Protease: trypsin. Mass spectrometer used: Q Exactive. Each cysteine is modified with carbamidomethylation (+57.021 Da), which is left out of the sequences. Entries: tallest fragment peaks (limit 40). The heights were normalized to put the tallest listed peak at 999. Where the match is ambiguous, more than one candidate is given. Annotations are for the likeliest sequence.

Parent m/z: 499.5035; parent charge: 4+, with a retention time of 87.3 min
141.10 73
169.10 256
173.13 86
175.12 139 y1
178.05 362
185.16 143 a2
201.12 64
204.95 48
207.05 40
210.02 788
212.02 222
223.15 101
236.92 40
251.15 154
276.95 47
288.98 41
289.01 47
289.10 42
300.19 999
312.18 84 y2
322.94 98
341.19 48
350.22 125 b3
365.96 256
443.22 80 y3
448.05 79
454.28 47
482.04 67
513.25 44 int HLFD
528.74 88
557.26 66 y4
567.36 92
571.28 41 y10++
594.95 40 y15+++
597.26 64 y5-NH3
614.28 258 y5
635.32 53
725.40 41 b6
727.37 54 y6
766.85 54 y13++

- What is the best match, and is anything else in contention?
  VIHLFDEKGNDLGNMHR (confidence 99%)